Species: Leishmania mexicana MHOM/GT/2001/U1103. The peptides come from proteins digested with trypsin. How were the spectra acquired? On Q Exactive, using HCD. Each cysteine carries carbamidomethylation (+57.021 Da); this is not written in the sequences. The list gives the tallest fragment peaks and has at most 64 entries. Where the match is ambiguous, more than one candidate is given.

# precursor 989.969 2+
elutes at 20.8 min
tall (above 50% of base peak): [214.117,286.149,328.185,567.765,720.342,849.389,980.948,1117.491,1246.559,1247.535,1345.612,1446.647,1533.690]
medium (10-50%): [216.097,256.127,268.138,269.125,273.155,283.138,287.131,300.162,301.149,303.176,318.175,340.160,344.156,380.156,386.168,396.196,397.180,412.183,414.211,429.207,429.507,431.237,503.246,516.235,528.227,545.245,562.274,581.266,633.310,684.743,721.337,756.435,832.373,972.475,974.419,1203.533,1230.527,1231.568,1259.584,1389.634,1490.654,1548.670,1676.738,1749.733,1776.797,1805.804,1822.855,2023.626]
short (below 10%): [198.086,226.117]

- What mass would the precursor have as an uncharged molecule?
  Result 1977.923 Da; calc: (m/z − 1.00728) × 2.

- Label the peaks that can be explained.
  303.176 [y2]; 431.237 [y3]; 562.274 [y4]; 633.310 [y5]; 720.342 [y6]; 849.389 [y7]; 567.765 [y9(2+)]; 214.117 [b3]; 301.149 [b4]; 429.207 [b5]; 516.235 [b6]; 1259.584 [b12]; 1676.738 [b16]; 286.149 [y2-NH3]; 414.211 [y3-NH3]; 545.245 [y4-NH3]; 1117.491 [y9-NH3]; 1345.612 [y11-NH3]; 1446.647 [y12-NH3]; 1533.690 [y13-NH3]; 283.138 [b4-H2O]; 412.183 [b5-NH3]; 273.155 [a4]; 980.948 [precursor-H2O(2+)]; 198.086 [internal SQ-H2O]; 216.097 [internal SQ]; 269.125 [internal ASQ-H2O]; 287.131 [internal ASQ]

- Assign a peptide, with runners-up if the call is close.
  AAASQSTVEERESAMQQR (99%)

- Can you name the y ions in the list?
  y2, y3, y4, y5, y6, y7 and y9.

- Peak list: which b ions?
  b3, b4, b5, b6, b12 and b16.

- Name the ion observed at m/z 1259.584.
  The peak at m/z 1259.584 is b12: the first 12 residues (AAASQSTVEERE), charge 1+.

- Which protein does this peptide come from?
  Uncharacterized protein (LMXM_31_2220, E9B303), residues 550 to 567.